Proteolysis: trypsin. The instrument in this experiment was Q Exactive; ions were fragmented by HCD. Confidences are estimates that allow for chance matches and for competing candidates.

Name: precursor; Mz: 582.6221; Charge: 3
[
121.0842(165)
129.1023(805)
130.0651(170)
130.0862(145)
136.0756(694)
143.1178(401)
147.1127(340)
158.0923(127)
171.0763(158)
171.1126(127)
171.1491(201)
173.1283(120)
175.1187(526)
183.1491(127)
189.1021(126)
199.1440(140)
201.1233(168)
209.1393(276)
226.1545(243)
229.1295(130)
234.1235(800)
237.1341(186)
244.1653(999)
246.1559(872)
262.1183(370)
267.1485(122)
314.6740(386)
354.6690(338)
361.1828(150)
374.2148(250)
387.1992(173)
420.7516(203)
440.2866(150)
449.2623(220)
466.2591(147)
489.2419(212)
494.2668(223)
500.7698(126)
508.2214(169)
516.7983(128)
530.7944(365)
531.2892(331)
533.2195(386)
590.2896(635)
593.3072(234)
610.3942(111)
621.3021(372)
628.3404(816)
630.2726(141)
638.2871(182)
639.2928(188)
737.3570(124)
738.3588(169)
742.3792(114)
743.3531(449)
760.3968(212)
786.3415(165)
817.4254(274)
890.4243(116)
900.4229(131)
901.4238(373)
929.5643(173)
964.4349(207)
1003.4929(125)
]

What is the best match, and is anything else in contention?
KSDSDPIFNNPGIDAR
P(correct): 0.99

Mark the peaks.
mz,ion
246.1559,y2
628.3404,y6
175.1187,y1
743.3531,b7
314.6740,y6(2+)
533.2195,b5
531.2892,y5
489.2419,internal IFNN
361.1828,y3
630.2726,b6
229.1295,y2-NH3
158.0923,y1-NH3
1003.4929,y9
890.4243,b8
742.3792,y7